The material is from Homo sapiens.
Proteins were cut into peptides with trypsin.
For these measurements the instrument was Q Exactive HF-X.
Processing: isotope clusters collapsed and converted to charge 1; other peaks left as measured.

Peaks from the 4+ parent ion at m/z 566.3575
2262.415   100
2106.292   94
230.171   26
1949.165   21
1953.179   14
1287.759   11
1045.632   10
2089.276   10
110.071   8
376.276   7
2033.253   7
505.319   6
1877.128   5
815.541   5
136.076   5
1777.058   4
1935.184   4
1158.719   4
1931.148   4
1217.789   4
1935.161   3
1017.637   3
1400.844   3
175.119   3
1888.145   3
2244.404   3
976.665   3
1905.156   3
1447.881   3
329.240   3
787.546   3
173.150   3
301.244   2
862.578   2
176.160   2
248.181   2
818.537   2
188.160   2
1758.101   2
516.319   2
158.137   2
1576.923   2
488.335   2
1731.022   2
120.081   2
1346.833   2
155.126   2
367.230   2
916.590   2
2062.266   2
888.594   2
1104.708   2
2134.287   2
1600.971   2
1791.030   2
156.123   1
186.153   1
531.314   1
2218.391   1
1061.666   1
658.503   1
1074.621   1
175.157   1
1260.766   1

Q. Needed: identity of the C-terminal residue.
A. Lysine, symbol K.

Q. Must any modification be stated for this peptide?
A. Yes; a TMT 6/10/11-plex tag on the N-terminus, a TMT 6/10/11-plex tag on K2, a TMT 6/10/11-plex tag on K9 and a TMT 6/10/11-plex tag on K11.

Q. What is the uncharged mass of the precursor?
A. First m/z − 1.00728, then × 4: 2261.401 Da.

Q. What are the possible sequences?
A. (+229.16)-VK(+229.16)ETELELK(+229.16)EK(+229.16) (99%)

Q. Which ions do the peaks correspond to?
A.
y1: 376.276
y2: 505.319
y3: 862.578
y4++: 488.335
y5: 1104.708
y6: 1217.789
y7: 1346.833
y8: 1447.881
y9: 1576.923
b1: 329.240
b3: 815.541
b4: 916.590
b5: 1045.632
b6: 1158.719
b7: 1287.759
b8: 1400.844
b9: 1758.101
a1: 301.244
a2: 658.503
a3: 787.546
a4: 888.594
a5: 1017.637
prec: 2262.415
tag ion: 230.171